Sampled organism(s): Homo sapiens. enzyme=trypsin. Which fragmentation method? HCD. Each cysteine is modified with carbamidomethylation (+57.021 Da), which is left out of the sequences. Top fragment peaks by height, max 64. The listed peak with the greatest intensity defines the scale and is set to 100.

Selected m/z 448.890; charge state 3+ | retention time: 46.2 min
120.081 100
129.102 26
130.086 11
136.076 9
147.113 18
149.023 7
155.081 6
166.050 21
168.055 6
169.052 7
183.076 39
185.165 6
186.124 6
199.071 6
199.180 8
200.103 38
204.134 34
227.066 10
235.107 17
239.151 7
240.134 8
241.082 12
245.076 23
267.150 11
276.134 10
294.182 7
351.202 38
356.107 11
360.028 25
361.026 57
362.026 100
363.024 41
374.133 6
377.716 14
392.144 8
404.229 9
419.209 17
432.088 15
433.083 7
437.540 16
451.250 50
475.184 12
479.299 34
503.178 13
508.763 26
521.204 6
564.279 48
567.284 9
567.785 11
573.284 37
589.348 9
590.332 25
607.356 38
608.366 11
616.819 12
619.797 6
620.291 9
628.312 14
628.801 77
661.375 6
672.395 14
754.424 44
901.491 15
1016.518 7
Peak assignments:
147.113 y(1)
204.134 y(2)
351.202 y(3)
479.299 y(4)
607.356 y(5)
754.424 y(6)
377.716 y(6)²⁺
901.491 y(7)
451.250 y(7)²⁺
1016.518 y(8)
508.763 y(8)²⁺
573.284 y(9)²⁺
200.103 b(2)
129.102 y(1)-H2O
130.086 y(1)-NH3
186.124 y(2)-H2O
590.332 y(5)-NH3
564.279 y(9)-H2O²⁺
628.312 y(10)-H2O²⁺
628.801 y(10)-NH3²⁺
183.076 b(2)-NH3
227.066 internal-ED-H2O
245.076 internal-ED
276.134 internal-FQ
374.133 internal-EDF-H2O
392.144 internal-EDF
404.229 internal-FQK
120.081 imm(F)
Proposed sequence: AQEDFFQKFGK
Confidence: 0.99
Runners-up: n/a
Modified residues: none; Formula: C63H89N15O18; Theoretical neutral mass: 1343.6510 Da; Protein: Laforin (EPM2A, O95278); Position in protein: 313-323; Taxon: Homo sapiens